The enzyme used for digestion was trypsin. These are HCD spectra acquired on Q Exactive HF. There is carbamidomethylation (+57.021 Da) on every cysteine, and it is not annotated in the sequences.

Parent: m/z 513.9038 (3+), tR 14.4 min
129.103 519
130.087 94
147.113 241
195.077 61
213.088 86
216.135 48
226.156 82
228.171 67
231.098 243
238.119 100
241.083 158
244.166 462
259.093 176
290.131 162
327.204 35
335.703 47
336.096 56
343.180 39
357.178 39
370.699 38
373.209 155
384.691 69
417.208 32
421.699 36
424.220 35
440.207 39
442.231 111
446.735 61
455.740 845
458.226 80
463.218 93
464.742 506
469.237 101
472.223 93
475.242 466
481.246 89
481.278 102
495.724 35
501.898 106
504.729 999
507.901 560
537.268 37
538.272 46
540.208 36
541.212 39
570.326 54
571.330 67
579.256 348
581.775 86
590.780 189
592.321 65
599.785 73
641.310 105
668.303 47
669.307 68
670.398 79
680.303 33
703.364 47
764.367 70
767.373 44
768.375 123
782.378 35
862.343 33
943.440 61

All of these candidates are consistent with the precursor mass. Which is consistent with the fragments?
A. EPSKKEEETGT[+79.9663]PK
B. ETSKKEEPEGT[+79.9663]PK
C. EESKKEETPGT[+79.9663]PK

C, namely EESKKEETPGT[+79.9663]PK. The matched b and y ions number 4 for A, 4 for B and 7 for C.

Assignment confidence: 98%
Peak identities: 129.103 [y1-H2O] | 130.087 [y1-NH3] | 147.113 [y1] | 226.156 [y2-H2O] | 231.098 [a2] | 241.083 [b2-H2O] | 244.166 [y2] | 259.093 [b2] | 290.131 [y5++] | 327.204 [y3-H3PO4] | 336.096 [PGT[+79.9663] internal] | 357.178 [b6-H2O++] | 421.699 [b7-H2O++] | 472.223 [b8-H2O++] | 481.246 [precursor-H3PO4+++] | 481.278 [y5-H3PO4] | 507.901 [precursor-H2O+++] | 579.256 [y5] | 592.321 [y11-H3PO4++] | 599.785 [b11-H3PO4++] | 641.310 [y11++] | 680.303 [y6] | 943.440 [b8-H2O]